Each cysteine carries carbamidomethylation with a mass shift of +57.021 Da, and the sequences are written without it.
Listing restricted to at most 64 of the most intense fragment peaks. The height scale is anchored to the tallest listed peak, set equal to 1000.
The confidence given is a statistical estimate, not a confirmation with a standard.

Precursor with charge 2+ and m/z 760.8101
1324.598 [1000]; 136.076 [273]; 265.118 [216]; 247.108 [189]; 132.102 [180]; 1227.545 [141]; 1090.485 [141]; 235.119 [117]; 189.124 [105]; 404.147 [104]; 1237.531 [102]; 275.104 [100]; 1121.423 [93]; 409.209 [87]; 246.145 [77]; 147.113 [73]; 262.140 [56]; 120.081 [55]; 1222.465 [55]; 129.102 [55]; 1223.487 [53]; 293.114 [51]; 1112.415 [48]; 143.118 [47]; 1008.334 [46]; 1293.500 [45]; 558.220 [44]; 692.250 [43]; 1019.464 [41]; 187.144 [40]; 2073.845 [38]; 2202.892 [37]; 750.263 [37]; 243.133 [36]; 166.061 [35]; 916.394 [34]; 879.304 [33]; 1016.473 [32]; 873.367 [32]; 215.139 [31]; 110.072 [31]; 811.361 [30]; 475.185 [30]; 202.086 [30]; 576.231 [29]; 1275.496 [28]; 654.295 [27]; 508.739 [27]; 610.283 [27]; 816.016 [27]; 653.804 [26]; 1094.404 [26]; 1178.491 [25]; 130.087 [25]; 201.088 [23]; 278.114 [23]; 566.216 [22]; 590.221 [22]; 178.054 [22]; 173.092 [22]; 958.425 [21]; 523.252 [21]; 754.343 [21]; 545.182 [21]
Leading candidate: GSSGGGCFGGSSGGYGGL
Estimated probability: 0.99
Molecular formula: C61H89N19O25S; Error: +3.9 ppm; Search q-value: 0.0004; Protein match: Keratin, type I cytoskeletal 10 (KRT10, P13645); Residues: 60-77; Species: Homo sapiens; Neutral mass: 1519.606 Da; Order not fixed by the main ion series: G1-C7, G10-S11
Annotated peaks:
* 132.102 = y1
* 189.124 = y2
* 246.145 = y3
* 409.209 = y4
* 523.252 = y6
* 610.283 = y7
* 754.343 = y9
* 811.361 = y10
* 958.425 = y11
* 1112.415 = b14
* 545.182 = b7-H2O
* 692.250 = b8-H2O
* 1094.404 = b14-H2O
* 278.114 = internal GGY
* 120.081 = F immonium
* 136.076 = Y immonium

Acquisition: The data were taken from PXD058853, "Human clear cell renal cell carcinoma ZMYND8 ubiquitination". The biological material was derived from Homo sapiens. Experimental condition: strain: HEK293T; material: cell lysate immunoprecipitate; genotype: overexpression of tagged ZMYND8, ubiquitin and SPOP. For digestion, trypsin was used. MS used: LTQ Orbitrap Elite. Processing: isotope clusters collapsed and converted to charge 1; other peaks left as measured.